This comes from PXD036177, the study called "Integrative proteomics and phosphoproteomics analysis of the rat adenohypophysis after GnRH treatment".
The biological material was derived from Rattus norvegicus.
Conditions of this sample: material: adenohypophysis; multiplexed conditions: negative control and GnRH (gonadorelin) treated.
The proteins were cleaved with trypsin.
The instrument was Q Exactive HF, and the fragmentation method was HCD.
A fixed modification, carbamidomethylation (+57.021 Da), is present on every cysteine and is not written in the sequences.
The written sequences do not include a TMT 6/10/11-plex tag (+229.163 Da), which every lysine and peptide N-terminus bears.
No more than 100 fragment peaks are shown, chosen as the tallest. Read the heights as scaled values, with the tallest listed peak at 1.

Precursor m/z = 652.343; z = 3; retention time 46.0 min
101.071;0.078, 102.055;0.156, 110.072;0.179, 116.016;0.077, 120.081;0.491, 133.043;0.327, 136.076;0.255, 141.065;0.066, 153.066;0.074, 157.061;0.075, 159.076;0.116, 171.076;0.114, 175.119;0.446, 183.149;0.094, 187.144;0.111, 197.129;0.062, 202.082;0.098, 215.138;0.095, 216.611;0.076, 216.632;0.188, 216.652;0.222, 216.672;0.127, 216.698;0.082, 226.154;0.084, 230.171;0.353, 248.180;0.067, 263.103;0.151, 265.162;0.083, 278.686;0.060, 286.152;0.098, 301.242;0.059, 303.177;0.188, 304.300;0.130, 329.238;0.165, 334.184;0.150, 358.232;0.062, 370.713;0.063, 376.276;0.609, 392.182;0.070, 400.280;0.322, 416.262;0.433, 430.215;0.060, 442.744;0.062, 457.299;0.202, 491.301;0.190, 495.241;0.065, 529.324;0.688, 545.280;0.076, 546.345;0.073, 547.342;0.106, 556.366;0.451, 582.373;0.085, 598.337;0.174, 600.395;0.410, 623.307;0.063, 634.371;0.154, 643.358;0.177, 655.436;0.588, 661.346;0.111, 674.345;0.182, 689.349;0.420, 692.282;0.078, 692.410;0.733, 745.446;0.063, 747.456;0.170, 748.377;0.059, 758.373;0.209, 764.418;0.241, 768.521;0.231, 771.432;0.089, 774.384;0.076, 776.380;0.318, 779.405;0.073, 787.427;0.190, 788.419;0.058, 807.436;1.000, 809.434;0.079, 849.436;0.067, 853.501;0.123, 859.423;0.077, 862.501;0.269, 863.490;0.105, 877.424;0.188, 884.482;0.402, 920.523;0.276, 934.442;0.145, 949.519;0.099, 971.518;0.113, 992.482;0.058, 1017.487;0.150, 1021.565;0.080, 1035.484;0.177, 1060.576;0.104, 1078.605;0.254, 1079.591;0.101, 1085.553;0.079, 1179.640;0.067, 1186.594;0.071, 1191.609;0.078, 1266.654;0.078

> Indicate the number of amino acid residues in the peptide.
Residue count: 15.

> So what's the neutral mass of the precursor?
M = (m/z − 1.00728) × 3 = 1954.007 Da.

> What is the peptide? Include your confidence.
VAECSTGTLDYILQR (very strong, 99%)

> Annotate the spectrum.
175.119	y1
303.177	y2
416.262	y3
692.410	y5
807.436	y6
920.523	y7
1021.565	y8
1078.605	y9
1179.640	y10
1266.654	y11
329.238	b1
400.280	b2
529.324	b3
689.349	b4
776.380	b5
877.424	b6
934.442	b7
1035.484	b8
286.152	y2-NH3
1060.576	y9-H2O
758.373	b5-H2O
859.423	b6-H2O
1017.487	b8-H2O
301.242	a1
849.436	a6
392.182	internal LDY
101.071	Q immonium
102.055	E immonium
133.043	C(cam) immonium
136.076	Y immonium
230.171	whole tag

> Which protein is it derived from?
Alpha-ketoglutarate-dependent dioxygenase FTO (Fto, Q2A121), residues 320 to 334.